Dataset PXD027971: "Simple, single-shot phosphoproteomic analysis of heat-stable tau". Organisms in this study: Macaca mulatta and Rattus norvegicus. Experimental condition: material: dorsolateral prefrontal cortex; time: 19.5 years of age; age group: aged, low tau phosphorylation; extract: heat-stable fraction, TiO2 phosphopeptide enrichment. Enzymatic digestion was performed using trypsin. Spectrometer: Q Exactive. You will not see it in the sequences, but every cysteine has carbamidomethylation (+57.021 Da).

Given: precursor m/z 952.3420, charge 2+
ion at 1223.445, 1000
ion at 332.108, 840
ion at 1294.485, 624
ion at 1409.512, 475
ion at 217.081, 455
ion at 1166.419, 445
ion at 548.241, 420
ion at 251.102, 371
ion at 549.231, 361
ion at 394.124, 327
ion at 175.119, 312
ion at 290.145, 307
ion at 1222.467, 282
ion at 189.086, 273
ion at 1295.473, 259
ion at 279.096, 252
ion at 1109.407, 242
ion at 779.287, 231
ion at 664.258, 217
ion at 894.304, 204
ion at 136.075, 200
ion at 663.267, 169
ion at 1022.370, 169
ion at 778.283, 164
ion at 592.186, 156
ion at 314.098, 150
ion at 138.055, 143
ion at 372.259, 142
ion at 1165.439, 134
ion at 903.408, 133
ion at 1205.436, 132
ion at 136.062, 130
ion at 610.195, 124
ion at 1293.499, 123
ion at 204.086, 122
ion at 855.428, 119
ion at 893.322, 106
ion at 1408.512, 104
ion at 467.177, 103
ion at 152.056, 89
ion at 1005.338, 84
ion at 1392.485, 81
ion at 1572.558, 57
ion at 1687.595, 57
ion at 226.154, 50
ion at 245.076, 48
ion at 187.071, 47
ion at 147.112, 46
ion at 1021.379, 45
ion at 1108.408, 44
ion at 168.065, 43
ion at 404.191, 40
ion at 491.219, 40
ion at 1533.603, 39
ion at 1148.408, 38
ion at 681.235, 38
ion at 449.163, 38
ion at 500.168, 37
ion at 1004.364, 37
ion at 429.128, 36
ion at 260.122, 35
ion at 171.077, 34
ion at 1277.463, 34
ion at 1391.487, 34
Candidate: SEDYDAGGSQ[Deamidated]DDDGSNDR (70%)
What each peak is: 1223.45 (y12), 332.11 (b3), 1294.49 (y13), 1409.51 (y14), 217.08 (b2), 1166.42 (y11), 548.24 (y5), 251.10 (internal DY-CO), 394.12 (internal DYD), 175.12 (y1), 290.15 (y2), 189.09 (a2), 279.10 (internal DY), 1109.41 (y10), 136.08 (immonium Y), 663.27 (y6), 1022.37 (y9), 778.28 (y7), 592.19 (b5-H2O), 314.10 (b3-H2O), 1205.44 (y12-H2O), 610.20 (b5), 893.32 (y8), 1005.34 (y9-NH3), 1392.49 (y14-NH3), 1572.56 (y15), 1687.60 (y16), 245.08 (internal ED), 187.07 (internal DA), 404.19 (y3), 491.22 (y4), 1148.41 (y11-H2O), 681.24 (b6), 1004.36 (y9-H2O), 1277.46 (y13-NH3), 1391.49 (y14-H2O)